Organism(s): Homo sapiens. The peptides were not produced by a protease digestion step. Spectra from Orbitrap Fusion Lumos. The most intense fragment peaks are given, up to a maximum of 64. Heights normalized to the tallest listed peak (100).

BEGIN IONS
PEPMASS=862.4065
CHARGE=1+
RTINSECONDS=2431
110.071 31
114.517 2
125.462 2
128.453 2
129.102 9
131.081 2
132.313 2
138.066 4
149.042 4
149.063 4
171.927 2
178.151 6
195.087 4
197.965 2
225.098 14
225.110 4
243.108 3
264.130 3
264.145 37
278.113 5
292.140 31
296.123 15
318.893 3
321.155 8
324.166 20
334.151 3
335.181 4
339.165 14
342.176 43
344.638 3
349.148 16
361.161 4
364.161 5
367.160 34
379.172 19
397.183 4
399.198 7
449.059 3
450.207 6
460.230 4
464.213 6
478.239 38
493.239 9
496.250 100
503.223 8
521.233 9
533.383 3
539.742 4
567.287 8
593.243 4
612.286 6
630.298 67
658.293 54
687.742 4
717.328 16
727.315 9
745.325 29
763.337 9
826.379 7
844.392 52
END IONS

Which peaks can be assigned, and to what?
342.176 (y3 +HSV) | 399.198 (y4 +G) | 496.250 (y5 +P) | 567.287 (y6 +A) | 296.123 (b3 +[-17.0265]-QPS) | 367.160 (b4 +A) | 464.213 (b5 +P) | 521.233 (b6 +G) | 658.293 (b7 +H) | 745.325 (b8 +S) | 324.166 (y3-H2O) | 478.239 (y5-H2O) | 349.148 (b4-H2O) | 503.223 (b6-H2O) | 727.315 (b8-H2O) | 339.165 (a4) | 493.239 (a6) | 630.298 (a7) | 717.328 (a8) | 844.392 (prec-H2O) | 195.087 (GH internal) | 225.098 (HS internal) | 292.140 (PGH internal) | 379.172 (PGHS internal) | 110.071 (Imm-H)

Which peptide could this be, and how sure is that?
[-17.0265]-QPSAPGHSV 99%

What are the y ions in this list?
y3, y4, y5 and y6.